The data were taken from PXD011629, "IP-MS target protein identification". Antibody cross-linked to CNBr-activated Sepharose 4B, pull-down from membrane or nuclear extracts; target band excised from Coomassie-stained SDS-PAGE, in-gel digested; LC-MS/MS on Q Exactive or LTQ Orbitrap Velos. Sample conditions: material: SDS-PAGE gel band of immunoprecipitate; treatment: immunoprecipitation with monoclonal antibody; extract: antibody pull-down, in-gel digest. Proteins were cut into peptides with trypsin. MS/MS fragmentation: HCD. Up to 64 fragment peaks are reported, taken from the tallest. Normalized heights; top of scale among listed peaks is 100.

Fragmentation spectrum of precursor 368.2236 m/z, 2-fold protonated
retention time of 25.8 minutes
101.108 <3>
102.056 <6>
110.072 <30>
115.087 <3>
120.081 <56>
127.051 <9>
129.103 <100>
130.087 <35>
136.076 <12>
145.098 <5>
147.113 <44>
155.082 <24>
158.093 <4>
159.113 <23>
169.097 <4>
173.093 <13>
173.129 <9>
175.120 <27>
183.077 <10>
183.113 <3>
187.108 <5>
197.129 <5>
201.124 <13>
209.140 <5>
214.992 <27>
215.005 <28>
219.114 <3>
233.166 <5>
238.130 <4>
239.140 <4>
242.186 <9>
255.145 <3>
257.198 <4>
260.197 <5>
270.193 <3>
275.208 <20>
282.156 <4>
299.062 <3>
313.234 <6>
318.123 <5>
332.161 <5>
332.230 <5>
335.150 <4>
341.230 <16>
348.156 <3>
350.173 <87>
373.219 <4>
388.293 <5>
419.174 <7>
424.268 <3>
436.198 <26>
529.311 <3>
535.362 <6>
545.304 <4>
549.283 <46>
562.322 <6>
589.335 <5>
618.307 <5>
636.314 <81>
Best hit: unassigned